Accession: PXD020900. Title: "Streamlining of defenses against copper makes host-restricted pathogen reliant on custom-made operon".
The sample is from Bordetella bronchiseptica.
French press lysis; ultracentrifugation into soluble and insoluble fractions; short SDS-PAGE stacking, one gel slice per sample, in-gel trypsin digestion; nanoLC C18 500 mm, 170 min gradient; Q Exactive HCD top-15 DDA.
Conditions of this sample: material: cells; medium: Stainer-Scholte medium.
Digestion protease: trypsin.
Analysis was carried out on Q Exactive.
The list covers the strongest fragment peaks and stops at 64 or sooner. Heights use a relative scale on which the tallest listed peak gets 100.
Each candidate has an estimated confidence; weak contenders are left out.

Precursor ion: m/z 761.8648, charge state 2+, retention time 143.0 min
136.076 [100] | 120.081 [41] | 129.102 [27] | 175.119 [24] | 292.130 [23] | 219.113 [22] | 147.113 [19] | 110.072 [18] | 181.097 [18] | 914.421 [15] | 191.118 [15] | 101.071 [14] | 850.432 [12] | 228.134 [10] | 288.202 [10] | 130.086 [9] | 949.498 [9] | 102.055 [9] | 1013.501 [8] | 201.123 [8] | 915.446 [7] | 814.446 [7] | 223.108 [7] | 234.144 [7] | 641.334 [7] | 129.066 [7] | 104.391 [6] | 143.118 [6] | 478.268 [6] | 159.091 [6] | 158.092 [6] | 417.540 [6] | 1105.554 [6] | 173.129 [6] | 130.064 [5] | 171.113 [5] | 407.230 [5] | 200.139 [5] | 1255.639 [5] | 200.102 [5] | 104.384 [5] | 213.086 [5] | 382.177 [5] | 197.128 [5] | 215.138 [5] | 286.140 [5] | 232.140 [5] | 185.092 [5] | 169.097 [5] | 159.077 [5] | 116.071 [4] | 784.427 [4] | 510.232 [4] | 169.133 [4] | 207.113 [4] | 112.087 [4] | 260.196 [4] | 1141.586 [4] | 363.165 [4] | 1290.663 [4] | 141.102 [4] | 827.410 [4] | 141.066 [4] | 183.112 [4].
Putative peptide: FAYQVSGEYAM[Oxidation]IK (prob. 99%)
Mods: oxidation on M11
Calculated monoisotopic mass: 1521.7174 Da
Share of listed intensity explained: 59%
Cleavages seen: 10 of 12
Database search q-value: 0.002
Protein: Delta-aminolevulinic acid dehydratase (hemB, A0ABR4RIH1)
Organism: Bordetella bronchiseptica
Specificity: one end was not made by the enzyme
Peak labels: imm(Q) 101.071 | imm(E) 102.055 | imm(F) 120.081 | y1-H2O 129.102 | y1-NH3 130.086 | imm(Y) 136.076 | y1 147.113 | a2 191.118 | int(QV-CO) 200.139 | b2 219.113 | int(QV) 228.134 | y2 260.196 | int(YQ) 292.130 | int(AYQ) 363.165 | b3 382.177 | y3 407.230 | y4 478.268 | b4 510.232 | y5 641.334 | y7 827.410 | y8-CH4SO 850.432 | y8 914.421 | y9-CH4SO 949.498 | y9 1013.501